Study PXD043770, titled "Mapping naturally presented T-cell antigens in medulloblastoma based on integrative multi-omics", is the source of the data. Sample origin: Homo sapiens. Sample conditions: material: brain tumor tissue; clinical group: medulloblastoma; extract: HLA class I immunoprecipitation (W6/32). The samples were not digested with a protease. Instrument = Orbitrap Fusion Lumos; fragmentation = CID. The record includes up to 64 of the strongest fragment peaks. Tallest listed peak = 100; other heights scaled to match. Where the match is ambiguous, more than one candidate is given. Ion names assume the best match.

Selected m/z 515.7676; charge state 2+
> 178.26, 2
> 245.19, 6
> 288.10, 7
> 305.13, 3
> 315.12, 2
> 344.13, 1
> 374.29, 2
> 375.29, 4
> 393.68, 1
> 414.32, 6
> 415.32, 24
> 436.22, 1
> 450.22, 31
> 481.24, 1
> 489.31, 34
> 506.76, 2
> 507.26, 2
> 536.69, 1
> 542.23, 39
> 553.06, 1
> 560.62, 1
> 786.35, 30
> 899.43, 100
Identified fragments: 245.19 is y2 +LL; 489.31 is y4 +PF; 344.13 is b3 +MPD; 542.23 is b5 +PT; 786.35 is b7 +PF; 899.43 is b8 +L; 506.76 is p-H2O++
ID: MPDPTPFLL - confident, 98%
PTMs: none
Calculated mass: 1029.5205 Da
Share of listed intensity explained: 70%
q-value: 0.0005
Protein match: Coiled-coil domain-containing protein 92 (CCDC92, Q53HC0)
Protein positions: 240-248
Precursor neutral mass: 1029.521 Da